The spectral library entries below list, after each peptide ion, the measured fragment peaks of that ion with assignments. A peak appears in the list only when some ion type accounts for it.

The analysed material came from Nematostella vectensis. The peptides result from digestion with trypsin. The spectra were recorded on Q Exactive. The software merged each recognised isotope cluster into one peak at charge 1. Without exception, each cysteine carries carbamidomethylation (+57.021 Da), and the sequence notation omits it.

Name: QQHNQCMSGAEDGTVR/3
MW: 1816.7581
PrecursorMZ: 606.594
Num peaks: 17
129.066 6 GA internal
133.043 13 C(cam) immonium
175.119 19 y1
309.641 10 b5-H2O 2+
310.132 14 b5-NH3 2+
318.646 15 b5 2+
389.654 11 b6-H2O 2+
432.256 59 y4
547.284 43 y5
619.260 15 b5-NH3
676.326 50 y6
747.362 22 y7
779.291 32 b6-NH3
796.317 17 b6
804.385 84 y8
891.414 100 y9
1022.463 10 y10
Estimated confidence: very strong